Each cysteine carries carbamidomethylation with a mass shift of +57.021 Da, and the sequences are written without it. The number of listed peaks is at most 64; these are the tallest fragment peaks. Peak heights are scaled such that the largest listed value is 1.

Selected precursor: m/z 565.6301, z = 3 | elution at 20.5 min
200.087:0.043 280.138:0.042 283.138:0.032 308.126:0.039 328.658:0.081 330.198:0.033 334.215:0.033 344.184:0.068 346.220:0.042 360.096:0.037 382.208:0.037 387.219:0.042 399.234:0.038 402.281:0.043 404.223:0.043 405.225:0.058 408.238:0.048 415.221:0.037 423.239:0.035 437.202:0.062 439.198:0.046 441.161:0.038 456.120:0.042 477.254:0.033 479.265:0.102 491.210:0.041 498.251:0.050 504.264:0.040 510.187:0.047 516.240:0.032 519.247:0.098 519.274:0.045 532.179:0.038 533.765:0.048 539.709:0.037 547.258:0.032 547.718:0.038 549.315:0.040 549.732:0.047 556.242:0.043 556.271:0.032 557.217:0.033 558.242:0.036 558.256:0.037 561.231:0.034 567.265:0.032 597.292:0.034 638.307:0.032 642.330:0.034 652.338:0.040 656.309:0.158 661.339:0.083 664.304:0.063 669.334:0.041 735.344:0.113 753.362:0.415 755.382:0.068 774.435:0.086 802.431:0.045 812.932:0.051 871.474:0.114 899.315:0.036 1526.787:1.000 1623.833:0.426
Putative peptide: APPQGVHAALPHDSAAR
How sure: secure
PTMs: none | Elemental formula: C73H115N25O22 | Monoisotopic mass: 1693.8649 Da | Share of listed intensity explained: 55% | Backbone bonds with an ion: 8 of 16 | Protein match: Xanthine dehydrogenase large subunit (CCNA_02701, A0A0H3CAI4) | Residues: 12-28 | Measured neutral mass: 1693.868 Da
Labelled peaks: y15 (1526.787), y16 (1623.833), y7 (753.362), y6 (656.309), y7-18 (735.344), y5 (519.247), y6^2 (328.658), b7^2 (344.184), y15-17^2 (755.382), y4 (404.223), int(HAA) (280.138), int(PQGV) (382.208), b9^2 (415.221), y13-18^2 (642.330), y6-18 (638.307), int(PQG) (283.138)

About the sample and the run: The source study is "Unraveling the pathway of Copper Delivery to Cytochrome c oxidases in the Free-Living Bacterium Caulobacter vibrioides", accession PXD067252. Sample origin: Caulobacter vibrioides NA1000. The sample: strain: NA1000; material: whole cells. Peptides were generated by digestion with trypsin. Instrument of acquisition: timsTOF Pro.